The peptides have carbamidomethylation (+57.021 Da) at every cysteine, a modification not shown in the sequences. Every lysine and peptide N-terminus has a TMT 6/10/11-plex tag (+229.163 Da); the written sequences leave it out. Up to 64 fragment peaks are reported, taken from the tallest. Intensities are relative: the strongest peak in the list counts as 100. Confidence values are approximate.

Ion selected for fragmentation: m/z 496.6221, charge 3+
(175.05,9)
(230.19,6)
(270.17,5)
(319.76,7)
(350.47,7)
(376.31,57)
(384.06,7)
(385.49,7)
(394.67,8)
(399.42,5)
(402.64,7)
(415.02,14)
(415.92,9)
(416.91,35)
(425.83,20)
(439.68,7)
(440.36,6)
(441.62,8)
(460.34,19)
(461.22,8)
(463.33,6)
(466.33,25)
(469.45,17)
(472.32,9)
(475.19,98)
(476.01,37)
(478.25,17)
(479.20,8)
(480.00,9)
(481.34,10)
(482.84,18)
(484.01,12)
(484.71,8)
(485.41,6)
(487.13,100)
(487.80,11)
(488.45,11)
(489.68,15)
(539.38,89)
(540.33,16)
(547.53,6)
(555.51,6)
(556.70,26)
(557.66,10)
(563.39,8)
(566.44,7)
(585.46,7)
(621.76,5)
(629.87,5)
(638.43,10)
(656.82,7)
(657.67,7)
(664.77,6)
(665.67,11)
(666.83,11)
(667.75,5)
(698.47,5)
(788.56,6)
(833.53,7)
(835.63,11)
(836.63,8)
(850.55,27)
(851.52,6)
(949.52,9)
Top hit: SFVGTEVYK
Probability: 99%
Could also be: none close
Mods: only the fixed ones
Formula: C64[13C]8H112N12[15N]2O19
Theoretical neutral mass: 1486.8437 Da
Mass error: +0.5 ppm
Cleavages seen: 4 of 8
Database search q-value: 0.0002
Protein match: D-3-phosphoglycerate dehydrogenase (Synpcc7942_1501, Q31N38)
Location: 148-156
Labelled peaks: 376.31 y1; 539.38 y2; 270.17 y2++; 638.43 y3; 319.76 y3++; 463.33 y6++; 563.39 b3; 850.55 b6; 949.52 b7; 475.19 b7++; 556.70 b8++; 416.91 b6-H2O++; 466.33 b7-H2O++; 425.83 b6++ or y5-H2O++; 540.33 y2 isotope

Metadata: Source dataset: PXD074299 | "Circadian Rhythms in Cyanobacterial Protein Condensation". The sample comes from Synechococcus elongatus PCC 7942 = FACHB-805. Sample details: strain: PCC 7942; time: dusk; extract: insoluble pellet fraction. The digestion used trypsin. The instrument in this experiment was Orbitrap Fusion Lumos; ions were fragmented by CID. Fragment masses are of low resolution, good to about 0.5 m/z.